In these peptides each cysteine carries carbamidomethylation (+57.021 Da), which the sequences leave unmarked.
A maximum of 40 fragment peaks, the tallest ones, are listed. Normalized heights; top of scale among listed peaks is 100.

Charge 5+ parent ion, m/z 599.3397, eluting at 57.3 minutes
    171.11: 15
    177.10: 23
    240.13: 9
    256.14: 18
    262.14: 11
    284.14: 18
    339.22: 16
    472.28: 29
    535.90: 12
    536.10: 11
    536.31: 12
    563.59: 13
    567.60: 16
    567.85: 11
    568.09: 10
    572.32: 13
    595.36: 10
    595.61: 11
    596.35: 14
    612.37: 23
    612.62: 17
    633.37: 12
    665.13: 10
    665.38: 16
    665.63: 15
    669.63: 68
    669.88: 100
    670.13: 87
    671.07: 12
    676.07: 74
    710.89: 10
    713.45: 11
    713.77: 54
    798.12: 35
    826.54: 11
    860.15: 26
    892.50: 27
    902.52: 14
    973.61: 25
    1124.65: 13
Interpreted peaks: y20^3+ = 798.12, y4 = 472.28, y22^3+ = 892.50, y21^3+ = 860.15, y8 = 973.61, b2 = 171.11, y22^5+ = 535.90, y22^5+ 13C2 = 536.31, y2 = 262.14, y22^5+ 13C = 536.10, y6 = 713.45, y7 = 826.54
Candidate: IGFPWSEIRNISFSEKKFIIKPIDK
Reliability: fairly high
Molecular formula: C143H222N34O36 | Theoretical neutral mass: 2991.6586 Da | Precursor error: +1.2 ppm | Matched intensity: 24% | Bond coverage: 9 of 24 | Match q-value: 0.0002 | Order not fixed by the main ion series: I1-G2, S6-K17, I20-K21, P22-I23, D24-K25

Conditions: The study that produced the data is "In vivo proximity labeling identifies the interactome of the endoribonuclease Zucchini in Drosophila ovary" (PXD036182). Biological source: Drosophila melanogaster. Recorded for this sample: material: ovary; genotype: transgenic Zucchini-TurboID; treatment: bait: Zucchini-TurboID; extract: streptavidin-enriched biotinylated peptides. Cleavage enzyme: trypsin. Fragmentation by HCD; spectra measured on Orbitrap Eclipse.